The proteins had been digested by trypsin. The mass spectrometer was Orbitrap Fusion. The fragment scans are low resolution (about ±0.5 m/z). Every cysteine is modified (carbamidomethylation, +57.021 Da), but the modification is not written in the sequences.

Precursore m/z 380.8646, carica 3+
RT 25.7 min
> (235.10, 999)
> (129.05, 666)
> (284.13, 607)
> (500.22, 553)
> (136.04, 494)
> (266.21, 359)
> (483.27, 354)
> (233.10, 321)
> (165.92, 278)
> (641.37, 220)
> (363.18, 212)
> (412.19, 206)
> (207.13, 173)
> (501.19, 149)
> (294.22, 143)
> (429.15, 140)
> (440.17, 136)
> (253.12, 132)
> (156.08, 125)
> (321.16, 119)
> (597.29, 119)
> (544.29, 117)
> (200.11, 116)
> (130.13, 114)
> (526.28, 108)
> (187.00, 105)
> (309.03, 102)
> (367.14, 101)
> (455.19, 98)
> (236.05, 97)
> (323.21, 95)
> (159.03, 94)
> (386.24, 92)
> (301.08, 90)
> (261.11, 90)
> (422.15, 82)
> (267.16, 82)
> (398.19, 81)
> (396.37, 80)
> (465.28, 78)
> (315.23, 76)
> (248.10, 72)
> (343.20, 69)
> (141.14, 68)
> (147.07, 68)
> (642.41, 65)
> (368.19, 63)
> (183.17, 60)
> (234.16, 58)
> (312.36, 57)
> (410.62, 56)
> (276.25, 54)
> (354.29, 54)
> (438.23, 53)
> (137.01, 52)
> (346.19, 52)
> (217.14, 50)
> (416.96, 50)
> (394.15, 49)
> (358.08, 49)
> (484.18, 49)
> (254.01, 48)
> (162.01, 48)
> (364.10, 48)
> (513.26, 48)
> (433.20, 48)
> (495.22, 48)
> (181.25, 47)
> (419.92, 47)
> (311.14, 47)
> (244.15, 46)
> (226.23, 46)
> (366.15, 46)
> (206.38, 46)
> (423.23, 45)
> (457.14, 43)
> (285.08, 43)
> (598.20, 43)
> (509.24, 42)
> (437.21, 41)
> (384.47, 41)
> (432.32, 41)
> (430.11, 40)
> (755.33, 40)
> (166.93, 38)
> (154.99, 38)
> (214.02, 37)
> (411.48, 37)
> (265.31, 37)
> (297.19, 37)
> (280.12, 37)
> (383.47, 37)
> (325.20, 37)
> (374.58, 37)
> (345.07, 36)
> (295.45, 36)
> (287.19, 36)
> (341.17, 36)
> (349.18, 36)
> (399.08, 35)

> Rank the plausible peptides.
AKGENPYPHK
Assignment confidence: confident

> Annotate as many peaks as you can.
y1 = 147.07, y2 = 284.13, y4 = 544.29, y5 = 641.37, y5 2+ = 321.16, y6 = 755.33, b2 = 200.11, b4 = 386.24, b5 = 500.22, b6 = 597.29, b8 2+ = 429.15, y2-H2O = 266.21, y3-H2O = 363.18, y1-H2O or b3 2+ = 129.05, y4-H2O or y9-H2O 2+ = 526.28, imm Y = 136.04, y3-H2O 13C = 364.10, b5 13C = 501.19, b6 13C = 598.20, y5 13C = 642.41